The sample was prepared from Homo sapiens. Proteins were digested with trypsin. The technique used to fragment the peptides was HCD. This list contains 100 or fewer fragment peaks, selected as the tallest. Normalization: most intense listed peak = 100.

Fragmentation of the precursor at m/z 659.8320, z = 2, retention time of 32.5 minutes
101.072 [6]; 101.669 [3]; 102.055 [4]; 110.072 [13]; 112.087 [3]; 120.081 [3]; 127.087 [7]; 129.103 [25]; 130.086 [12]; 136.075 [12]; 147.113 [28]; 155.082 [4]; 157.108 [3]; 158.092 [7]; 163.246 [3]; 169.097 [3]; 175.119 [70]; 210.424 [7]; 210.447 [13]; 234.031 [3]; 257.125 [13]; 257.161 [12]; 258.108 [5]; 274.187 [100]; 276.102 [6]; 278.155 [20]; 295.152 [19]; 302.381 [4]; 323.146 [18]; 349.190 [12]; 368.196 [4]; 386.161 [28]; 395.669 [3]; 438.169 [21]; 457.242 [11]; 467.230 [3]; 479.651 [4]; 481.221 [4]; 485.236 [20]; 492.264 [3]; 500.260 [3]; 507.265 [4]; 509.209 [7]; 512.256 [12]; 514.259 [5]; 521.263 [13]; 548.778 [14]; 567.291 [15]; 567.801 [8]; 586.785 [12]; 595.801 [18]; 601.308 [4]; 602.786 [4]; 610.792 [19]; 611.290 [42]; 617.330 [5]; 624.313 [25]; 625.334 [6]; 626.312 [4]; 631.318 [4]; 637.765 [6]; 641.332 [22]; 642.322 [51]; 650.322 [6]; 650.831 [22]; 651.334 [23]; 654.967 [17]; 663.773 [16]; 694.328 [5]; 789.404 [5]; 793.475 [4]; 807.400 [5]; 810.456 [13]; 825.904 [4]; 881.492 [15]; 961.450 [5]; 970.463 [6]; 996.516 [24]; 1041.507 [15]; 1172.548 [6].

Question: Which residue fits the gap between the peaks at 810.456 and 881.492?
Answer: The observed gap, 71.036, agrees with the residue mass of alanine (A), 71.037.

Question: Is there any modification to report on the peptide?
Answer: None.

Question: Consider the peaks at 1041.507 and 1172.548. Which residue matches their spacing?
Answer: Subtraction gives 131.041, which matches the residue mass of methionine (M) (131.040).

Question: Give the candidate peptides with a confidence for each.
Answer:
  AGGHDAGKLYAMK | firm

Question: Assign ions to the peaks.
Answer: a(2) 101.072, imm(H) 110.072, y(1)-H2O 129.103, y(1)-NH3 130.086, imm(Y) 136.075, y(1) 147.113, a(3) 158.092, int(AGK) 257.161, y(2) 278.155, a(4) 295.152, b(4) 323.146, y(3) 349.190, b(5) 438.169, b(6) 509.209, y(4) 512.256, b(11)++ 521.263, y(10)++ 567.291, b(12)++ 586.785, y(11)++ 595.801, y(12)++ 624.313, y(5) 625.334, precursor-H2O++ 650.831, precursor-H2O++ iso1 651.334, b(8) 694.328, b(9)-H2O 789.404, b(9) 807.400, y(7) 810.456, y(8) 881.492, b(10) 970.463, y(9) 996.516, b(11) 1041.507, b(12) 1172.548

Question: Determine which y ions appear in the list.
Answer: y1, y2, y3, y4, y5, y7, y8, y9, y10, y11 and y12.